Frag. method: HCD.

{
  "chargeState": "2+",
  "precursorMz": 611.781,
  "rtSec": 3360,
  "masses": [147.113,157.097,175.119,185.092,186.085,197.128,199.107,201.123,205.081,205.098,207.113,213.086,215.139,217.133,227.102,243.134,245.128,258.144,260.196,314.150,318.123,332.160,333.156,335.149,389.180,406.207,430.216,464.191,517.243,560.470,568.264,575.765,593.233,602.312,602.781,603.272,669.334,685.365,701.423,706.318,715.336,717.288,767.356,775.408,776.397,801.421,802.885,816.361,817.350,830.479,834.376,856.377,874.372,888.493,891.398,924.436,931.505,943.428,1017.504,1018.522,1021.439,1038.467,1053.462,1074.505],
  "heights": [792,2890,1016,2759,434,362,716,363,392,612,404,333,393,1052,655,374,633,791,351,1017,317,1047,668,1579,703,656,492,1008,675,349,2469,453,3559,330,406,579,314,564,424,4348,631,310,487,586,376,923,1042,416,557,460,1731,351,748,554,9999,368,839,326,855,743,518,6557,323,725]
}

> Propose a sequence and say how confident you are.
1. SPFGQIEEC(+57.02)R (0.99)

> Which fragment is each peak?
157.10: a2+
175.12: y1+
185.09: b2+
186.09: GQ internal
205.10: FG internal
215.14: IE-CO internal
217.13: PF-CO internal
243.13: IE internal
245.13: PF internal
314.15: b3-H2O+
318.12: y2-NH3+
332.16: b3+
333.16: FGQ internal
335.15: y2+
389.18: b4+
464.19: y3+
517.24: b5+
568.26: y9++
593.23: y4+
706.32: y5+
816.36: y6-H2O+
817.35: y6-NH3+
834.38: y6+
874.37: y7-NH3+
891.40: y7+
1021.44: y8-NH3+
1038.47: y8+